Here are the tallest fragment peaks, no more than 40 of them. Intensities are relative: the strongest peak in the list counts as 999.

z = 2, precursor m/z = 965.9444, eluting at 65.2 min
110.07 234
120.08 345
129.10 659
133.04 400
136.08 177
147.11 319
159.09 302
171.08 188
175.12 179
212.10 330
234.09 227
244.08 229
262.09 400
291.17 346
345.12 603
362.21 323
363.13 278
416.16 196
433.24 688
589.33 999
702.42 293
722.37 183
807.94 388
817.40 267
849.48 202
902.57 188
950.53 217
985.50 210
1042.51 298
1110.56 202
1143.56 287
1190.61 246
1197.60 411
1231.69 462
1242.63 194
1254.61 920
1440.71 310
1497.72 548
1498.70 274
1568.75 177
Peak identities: 147.11 -> y1 +K; 291.17 -> y3 +GS; 362.21 -> y4 +A; 433.24 -> y5 +A; 589.33 -> y7 +GV; 702.42 -> y8 +I; 849.48 -> y9 +F; 950.53 -> y10 +T; 1110.56 -> y11 +C[Carbamidomethyl]; 1197.60 -> y12 +S; 1254.61 -> y13 +G; 1440.71 -> y14 +W; 1497.72 -> y15 +G; 1568.75 -> y16 +A; 262.09 -> b2 +C[Carbamidomethyl]T; 363.13 -> b3 +T; 129.10 -> y1-H2O; 244.08 -> b2-H2O; 345.12 -> b3-H2O; 416.16 -> b4-H2O; 133.04 -> a1; 234.09 -> a2; 120.08 -> F immonium; 159.09 -> W immonium
What it could be:
- C[Carbamidomethyl]TTAGWGSC[Carbamidomethyl]TFIGVAAGSK: 99%
Formula: C82H127N23O27S2
Precursor error: +1.5 ppm
Matched intensity: 70%
Bonds covered: 15 of 18
Order taken from the database: C1-T2, G13-V14, G17-S18

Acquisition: Taxonomy: Homo sapiens. The sample: material: liver tissue; method: LC-MS/MS, Q Exactive HF. Fragmentation was carried out by HCD.